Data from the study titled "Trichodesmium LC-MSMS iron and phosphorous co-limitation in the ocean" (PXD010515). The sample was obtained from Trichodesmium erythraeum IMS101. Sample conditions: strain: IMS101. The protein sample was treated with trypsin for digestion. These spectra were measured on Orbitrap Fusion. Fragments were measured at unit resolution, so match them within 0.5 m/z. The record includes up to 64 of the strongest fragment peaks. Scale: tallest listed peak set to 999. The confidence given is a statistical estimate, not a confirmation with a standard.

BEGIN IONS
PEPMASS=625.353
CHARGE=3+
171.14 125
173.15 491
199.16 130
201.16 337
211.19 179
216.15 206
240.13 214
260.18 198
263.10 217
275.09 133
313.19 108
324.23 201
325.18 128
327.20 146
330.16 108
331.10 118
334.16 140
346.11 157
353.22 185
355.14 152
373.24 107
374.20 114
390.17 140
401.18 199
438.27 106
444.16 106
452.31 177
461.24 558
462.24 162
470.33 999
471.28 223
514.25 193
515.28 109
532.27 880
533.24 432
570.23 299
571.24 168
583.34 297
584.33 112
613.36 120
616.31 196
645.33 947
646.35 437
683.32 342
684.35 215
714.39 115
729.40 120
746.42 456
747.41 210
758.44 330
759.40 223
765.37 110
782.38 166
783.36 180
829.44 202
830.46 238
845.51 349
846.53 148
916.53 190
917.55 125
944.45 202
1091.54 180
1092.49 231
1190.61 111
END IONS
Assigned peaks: a2 173.15 | b2 201.16 | y2 260.18 | b3 330.16 | y3 373.24 | b4 401.18 | b8^2 444.16 | y4-H2O 452.31 | y4 470.33 | y4 M+1 471.28 | b5 514.25 | y5 583.34 | y5 M+1 584.33 | b6 613.36 | y6-NH3 729.40 | y6 746.42 | y6 M+1 747.41 | y7 845.51 | y7 M+1 846.53 | y8 916.53 | y8 M+1 917.55
Suggested sequence: SLEALVC(+57.02)NAAVYLPLLK
Confidence in the match: 0.99
Modifications: carbamidomethylation on C7; Formula: C86H144N20O24S; Bond coverage: 13 of 16; Protein: Protochlorophyllide reductase (Tery_0109, Q11A66); Precursor neutral mass: 1873.037 Da